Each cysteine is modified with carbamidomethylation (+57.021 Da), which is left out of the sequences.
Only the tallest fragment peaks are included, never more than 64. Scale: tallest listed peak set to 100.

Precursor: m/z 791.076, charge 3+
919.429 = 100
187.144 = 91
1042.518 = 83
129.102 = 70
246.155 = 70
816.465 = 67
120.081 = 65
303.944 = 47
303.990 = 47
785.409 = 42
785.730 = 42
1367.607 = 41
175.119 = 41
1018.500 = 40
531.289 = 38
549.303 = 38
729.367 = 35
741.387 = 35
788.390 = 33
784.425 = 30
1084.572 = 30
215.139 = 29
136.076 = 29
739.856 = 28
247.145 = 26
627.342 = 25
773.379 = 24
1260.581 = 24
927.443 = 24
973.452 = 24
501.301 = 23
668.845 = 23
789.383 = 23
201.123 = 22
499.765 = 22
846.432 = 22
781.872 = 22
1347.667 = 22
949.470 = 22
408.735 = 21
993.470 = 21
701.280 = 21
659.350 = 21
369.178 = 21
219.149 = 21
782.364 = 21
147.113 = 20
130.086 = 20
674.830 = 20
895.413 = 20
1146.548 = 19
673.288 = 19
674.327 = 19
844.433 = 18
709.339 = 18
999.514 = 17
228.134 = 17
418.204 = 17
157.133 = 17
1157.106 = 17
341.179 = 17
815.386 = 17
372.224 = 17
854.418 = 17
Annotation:
y1 175.119
y2 246.155
y4 418.204
y5 531.289
y6 659.350
y7 788.390
y8 919.429
y9 1018.500
y10 1146.548
y11 1260.581
b5 627.342
b6 741.387
b8(2+) 499.765
y18-18(2+) 1042.518
b11-17(2+) 668.845
p-17(3+) 785.409
Leading candidate: RIDEINKELNQVMEQLGDAR
Posterior probability: 0.99
Chemical formula: C98H167N31O35S
Protein's organism: Homo sapiens
Residues the ladder does not order: R1-I5, K7-E8, G17-D18

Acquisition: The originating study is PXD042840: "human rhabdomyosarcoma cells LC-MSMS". Sample from Homo sapiens. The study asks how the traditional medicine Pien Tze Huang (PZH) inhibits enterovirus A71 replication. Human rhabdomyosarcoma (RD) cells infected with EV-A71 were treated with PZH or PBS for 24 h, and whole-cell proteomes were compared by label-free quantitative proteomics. The sample: strain: RD cell line; EV-A71 strain H; material: cells; medium: DMEM with 2% FBS; treatment: EV-A71 infection + vehicle (PBS); dose: MOI 0.01; time: 24 h. Digestion enzyme: trypsin. Instrument and fragmentation method: Q Exactive HF, HCD.